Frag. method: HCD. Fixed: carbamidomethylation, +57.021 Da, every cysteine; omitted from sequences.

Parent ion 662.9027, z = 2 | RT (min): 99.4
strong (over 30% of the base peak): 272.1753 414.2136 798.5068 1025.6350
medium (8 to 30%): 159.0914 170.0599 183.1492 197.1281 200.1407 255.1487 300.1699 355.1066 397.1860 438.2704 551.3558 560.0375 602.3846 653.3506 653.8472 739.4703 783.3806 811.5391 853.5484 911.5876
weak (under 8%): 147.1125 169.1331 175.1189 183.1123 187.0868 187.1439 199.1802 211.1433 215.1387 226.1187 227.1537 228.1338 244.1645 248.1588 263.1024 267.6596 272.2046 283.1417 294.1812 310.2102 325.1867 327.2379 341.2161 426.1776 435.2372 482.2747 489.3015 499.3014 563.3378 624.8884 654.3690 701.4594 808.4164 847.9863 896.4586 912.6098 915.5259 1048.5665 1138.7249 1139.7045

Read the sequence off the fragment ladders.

Precursor m/z 662.9027 at 2+ works out to 1323.791 Da neutral mass.

y series, reading in from the C-terminus, initial value water plus a proton (19.018):
y1 147.1125: +128.0947 = K
y2 248.1588: +101.0463 = T
y4 489.3015: +241.1427 = perhaps L/I + Q (order unknown)
y5 602.3846: +113.0831 = L/I
y6 701.4594: +99.0748 = V
y7 798.5068: +97.0474 = P
y8 911.5876: +113.0808 = L/I
y9 1025.6350: +114.0474 = N
y10 1138.7249: +113.0899 = L/I
The gap from the last y ion to the whole peptide (MH+) is 186.07, which corresponds to W

Starting from a proton (1.007), the b series reads from the N-terminus:
b2 300.1699: +299.1626 = perhaps L/I + W (order unknown)
b3 414.2136: +114.0437 = N

These singly charged ions give only part of the sequence: WLNLPVL<gap 241.1427>TK. Read L as L or I.

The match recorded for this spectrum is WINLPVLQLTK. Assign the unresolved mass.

241.1427 Da is QL, whose residues add up to 241.143.
Peptide mass: 1323.791 Da (calculated).

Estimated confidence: high
Marked peaks:
mz,ion
147.11,y1
248.16,y2
489.30,y4
602.38,y5
701.46,y6
798.51,y7
911.59,y8
1025.64,y9
1138.72,y10
300.17,b2
414.21,b3
397.19,b3-NH3
272.18,a2
169.13,PV-CO internal
183.15,LP-CO internal
187.14,LT-CO internal
197.13,PV internal
200.14,IN-CO internal
211.14,LP internal
215.14,LT internal
228.13,IN internal
310.21,LPV internal
325.19,NLP internal
341.22,INL internal
438.27,INLP internal
551.36,PVLQL internal
159.09,imm. W